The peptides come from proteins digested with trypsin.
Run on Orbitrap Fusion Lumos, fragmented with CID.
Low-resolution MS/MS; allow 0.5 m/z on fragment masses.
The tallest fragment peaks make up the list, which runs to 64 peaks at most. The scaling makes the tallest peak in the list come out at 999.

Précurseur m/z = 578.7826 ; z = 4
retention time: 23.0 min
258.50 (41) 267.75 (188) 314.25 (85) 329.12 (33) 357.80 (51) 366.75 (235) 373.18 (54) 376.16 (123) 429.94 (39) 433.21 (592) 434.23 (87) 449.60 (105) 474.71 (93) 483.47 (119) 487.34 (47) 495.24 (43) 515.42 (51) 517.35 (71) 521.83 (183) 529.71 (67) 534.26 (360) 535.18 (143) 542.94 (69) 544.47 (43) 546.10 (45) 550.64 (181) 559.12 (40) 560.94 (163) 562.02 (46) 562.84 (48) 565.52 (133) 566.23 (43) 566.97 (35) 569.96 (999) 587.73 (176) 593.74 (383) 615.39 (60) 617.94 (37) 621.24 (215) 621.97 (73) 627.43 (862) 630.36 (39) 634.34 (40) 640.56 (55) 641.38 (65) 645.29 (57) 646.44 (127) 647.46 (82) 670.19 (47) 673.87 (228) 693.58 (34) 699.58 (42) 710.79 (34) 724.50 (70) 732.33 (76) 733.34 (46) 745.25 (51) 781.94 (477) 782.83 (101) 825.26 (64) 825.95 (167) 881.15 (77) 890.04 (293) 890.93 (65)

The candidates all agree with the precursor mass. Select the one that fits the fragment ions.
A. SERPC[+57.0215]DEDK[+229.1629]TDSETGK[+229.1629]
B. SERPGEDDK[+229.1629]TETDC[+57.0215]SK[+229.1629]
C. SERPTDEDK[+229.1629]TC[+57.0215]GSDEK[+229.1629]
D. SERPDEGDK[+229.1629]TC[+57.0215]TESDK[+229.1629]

A, which is SERPC[+57.0215]DEDK[+229.1629]TDSETGK[+229.1629]. Matches among the b and y ions: 24 for A, 9 for B, 9 for C and 9 for D.

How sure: 99%
Assignments:
mz,ion
267.75,y3++
376.16,y1+
433.21,y2+
434.23,y2+ iso1
449.60,b9+++
495.24,b8++
521.83,b11+++
534.26,y3+
535.18,y3+ iso1
550.64,b12+++
593.74,b13+++
627.43,b14+++
645.29,y4-H2O+
646.44,b15+++ or y4-NH3+
673.87,b9++
732.33,y5-H2O+
745.25,b6+
781.94,b11++
825.26,b12++
890.04,b13++